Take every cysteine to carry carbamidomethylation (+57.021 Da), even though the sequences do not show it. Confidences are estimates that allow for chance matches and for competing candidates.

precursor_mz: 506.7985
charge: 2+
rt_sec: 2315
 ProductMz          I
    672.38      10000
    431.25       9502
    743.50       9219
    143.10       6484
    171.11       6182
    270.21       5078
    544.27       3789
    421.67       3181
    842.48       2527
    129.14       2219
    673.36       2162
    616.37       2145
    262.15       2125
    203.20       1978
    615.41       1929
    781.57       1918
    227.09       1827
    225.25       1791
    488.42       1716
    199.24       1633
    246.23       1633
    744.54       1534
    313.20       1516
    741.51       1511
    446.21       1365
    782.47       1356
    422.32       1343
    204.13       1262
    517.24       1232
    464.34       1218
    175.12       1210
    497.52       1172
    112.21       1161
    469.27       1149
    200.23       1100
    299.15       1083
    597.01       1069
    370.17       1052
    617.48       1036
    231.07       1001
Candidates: {"GIVAGALGQAR": "99%"}
Modified residues: none
Formula: C43H77N15O13
Matched intensity: 66%
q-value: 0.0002
Observed mass: 1011.582 Da
Annotation: y_7 672.38, y_4 431.25, y_8 743.50, a_2 143.10, b_2 171.11, b_3 270.21, y_5 544.27, y_9^2+ 421.67, y_9 842.48, y_7 13C 673.36, y_6 615.41, y_2 246.23, y_8 13C 744.54, a_4 313.20, y_1 175.12, b_6 469.27

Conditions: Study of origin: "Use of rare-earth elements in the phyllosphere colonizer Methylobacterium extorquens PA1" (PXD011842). The analysed material came from Methylorubrum extorquens PA1. Sample conditions: strain: PA1; material: bacterial cells. Enzyme used for proteolysis: trypsin. These are HCD spectra acquired on Orbitrap Fusion. Low-resolution MS/MS; allow 0.5 m/z on fragment masses.